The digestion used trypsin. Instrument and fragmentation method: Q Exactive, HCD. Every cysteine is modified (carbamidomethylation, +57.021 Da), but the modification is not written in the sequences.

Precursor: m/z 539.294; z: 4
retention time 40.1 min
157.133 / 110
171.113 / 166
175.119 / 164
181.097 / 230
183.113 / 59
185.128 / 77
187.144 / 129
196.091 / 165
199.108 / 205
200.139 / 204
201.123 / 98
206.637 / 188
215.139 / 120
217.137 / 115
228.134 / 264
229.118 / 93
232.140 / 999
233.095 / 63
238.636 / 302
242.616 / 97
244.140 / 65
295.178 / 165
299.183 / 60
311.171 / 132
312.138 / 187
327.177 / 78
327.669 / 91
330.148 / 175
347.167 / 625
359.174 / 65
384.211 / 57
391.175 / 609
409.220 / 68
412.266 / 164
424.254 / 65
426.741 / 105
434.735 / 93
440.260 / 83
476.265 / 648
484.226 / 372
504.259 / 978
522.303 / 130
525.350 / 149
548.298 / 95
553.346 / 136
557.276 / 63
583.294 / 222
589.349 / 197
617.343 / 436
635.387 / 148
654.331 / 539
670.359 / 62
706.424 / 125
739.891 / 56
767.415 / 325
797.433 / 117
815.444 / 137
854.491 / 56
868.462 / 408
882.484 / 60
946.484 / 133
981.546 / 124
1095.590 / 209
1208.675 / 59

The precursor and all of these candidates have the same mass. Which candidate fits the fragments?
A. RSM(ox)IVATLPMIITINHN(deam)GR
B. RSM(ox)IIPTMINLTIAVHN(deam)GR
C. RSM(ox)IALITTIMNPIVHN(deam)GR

B; RSM(ox)IIPTMINLTIAVHN(deam)GR. Series b and y, matched ions: 10 for A, 24 for B and 11 for C.

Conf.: almost certain
Annotation: y2+ at 232.140; b4+ at 504.259; a4+ at 476.265; y3+ at 347.167; b3+ at 391.175; y6+ at 654.331; b5+ at 617.343; y8+ at 868.462; y4+ at 484.226; y7+ at 767.415; int(IN) at 228.134; int(PT-H2O) at 181.097; y5+ at 583.294; y10+ at 1095.590; int(PT) at 199.108; int(IN-CO) at 200.139; a5+ at 589.349; int(PTM-H2O) at 312.138; int(PTM) at 330.148; int(AV) at 171.113; b3++ at 196.091; y1+ at 175.119; b7+ at 815.444; b5-CH4SO+ at 553.346; b8+ at 946.484; int(LT-CO) at 187.144; y9+ at 981.546; int(LT) at 215.139; b7-H2O+ at 797.433; int(IA-CO) at 157.133; y4++ at 242.616; y10++ at 548.298; y8++ at 434.735; y6++ at 327.669; b4-CH4SO+ at 440.260; b3-CH4SO+ at 327.177; int(IA) at 185.128; int(MIN) at 359.174; b2+ at 244.140; int(TM) at 233.095; int(PTMIN) at 557.276; y12++ at 670.359; b8-CH4SO+ at 882.484; y11+ at 1208.675; y7++ at 384.211